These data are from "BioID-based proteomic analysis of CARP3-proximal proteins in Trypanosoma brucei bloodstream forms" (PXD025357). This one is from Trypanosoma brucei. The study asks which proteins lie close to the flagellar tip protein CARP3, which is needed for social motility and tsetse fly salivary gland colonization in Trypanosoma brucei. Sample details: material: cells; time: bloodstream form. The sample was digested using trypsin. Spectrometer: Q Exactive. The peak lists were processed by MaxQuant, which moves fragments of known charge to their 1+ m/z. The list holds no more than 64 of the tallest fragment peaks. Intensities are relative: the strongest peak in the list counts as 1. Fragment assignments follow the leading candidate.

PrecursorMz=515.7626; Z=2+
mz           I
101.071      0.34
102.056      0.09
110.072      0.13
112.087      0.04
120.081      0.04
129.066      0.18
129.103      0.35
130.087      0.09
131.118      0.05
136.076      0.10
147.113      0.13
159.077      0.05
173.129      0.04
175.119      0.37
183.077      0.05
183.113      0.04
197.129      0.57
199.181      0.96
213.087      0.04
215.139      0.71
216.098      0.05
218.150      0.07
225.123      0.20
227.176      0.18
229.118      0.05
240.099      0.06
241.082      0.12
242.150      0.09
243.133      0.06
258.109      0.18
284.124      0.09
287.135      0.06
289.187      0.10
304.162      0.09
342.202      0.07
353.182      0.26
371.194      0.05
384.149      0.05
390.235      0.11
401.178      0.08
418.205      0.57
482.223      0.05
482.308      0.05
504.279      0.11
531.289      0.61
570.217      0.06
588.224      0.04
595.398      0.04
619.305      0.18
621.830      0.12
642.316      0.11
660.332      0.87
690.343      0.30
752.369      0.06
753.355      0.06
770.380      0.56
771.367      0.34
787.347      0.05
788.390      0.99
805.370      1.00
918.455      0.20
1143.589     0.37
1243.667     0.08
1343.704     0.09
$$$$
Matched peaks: y6 at 788.390; y5 at 660.332; a2 at 215.139; y4 at 531.289; y3 at 418.205; y6-H2O at 770.380; y1 at 175.119; Q immonium at 101.071; y6-NH3 at 771.367; b3-H2O at 353.182; b2-H2O at 225.123; internal-QE at 258.109; y5-H2O at 642.316; a1 at 102.056; internal-IQ at 242.150; y2 at 304.162; y3-NH3 at 401.178; y2-NH3 at 287.135; internal-QE-H2O at 240.099; b2 at 243.133; b3 at 371.194; b4-H2O at 482.223; R-NH3 immonium at 112.087
Best candidate: EIQEINER
Confidence: high
Modifications: none
Formula: C42H71N13O17
Share of listed intensity explained: 51%
Bond coverage: 6 of 7
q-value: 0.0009
Protein match: Nuclear segregation protein (Tb10.61.2670, Q388I7)
Neutral mass: 1029.511 Da